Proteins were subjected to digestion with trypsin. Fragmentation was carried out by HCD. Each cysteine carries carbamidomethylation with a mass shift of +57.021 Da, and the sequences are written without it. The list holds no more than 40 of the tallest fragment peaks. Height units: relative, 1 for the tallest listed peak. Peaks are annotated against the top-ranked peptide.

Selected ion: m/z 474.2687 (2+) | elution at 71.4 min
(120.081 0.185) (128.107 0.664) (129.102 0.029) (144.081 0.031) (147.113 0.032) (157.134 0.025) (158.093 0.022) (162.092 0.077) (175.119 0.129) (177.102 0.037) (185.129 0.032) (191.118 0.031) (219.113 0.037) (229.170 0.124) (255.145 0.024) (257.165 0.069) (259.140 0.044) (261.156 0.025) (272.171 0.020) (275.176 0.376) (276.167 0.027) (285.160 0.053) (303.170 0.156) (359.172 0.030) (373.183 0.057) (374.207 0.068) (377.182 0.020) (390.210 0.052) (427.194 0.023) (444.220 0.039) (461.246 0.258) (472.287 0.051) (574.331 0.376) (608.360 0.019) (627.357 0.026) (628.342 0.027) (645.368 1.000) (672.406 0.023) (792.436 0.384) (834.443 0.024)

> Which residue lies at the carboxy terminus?
R, that is, arginine.

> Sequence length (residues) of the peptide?
Residue count: 8.

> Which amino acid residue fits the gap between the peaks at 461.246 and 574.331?
The distance between the peaks is 113.085, which fits the residue mass of leucine or isoleucine (L/I), 113.084.

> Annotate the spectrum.
y1 +R 175.119, y2 +T 276.167, y3 +N 390.210, y4 +A 461.246, y5 +L 574.331, y6 +A 645.368, y7 +F 792.436, b2 +[+42.0106]-LF 303.170, b3 +A 374.207, y1-17 158.093, y2-17 259.140, y3-17 373.183, y4-17 444.220, y6-18 627.357, y6-17 628.342, b2-18 285.160, a1 128.107, a2 275.176, internal AL-28 157.134, internal AL 185.129, internal FA-28 191.118, internal FA 219.113, F immonium 120.081

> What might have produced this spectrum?
[+42.0106]-LFALANTR [very strong]